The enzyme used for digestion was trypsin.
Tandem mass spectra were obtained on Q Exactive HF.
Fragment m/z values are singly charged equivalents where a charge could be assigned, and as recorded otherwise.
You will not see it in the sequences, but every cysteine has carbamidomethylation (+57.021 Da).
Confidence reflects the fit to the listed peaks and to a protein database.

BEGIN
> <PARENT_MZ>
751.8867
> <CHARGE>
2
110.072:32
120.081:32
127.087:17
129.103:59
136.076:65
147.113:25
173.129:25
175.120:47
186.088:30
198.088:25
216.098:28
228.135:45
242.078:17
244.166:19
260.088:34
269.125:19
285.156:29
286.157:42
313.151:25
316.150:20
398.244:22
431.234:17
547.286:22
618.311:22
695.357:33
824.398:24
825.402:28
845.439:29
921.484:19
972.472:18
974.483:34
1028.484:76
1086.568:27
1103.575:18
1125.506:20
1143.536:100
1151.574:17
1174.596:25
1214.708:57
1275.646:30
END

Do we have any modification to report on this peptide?
No, none.

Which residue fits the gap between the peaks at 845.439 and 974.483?
For a gap of 129.044, the match is glutamate (E), with residue mass 129.043.

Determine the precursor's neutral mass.
1501.759 Da [(m/z − 1.00728) × 2].

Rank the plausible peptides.
1. INTSLENIDQLDK | confident, 99%

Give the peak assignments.
y1 +K 147.113, y5 618.311, y7 +NI 845.439, y8 +E 974.483, y10 +SL 1174.596, y11 +T 1275.646, b2 +IN 228.135, y1-18 129.103

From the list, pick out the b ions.
b2.

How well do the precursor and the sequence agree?
Computed m/z 751.8885, giving -2.4 ppm error.

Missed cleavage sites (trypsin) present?
The peptide contains none.

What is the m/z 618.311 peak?
m/z 618.311 is identified as y5, representing the last 5 residues (DQLDK), charge 1+.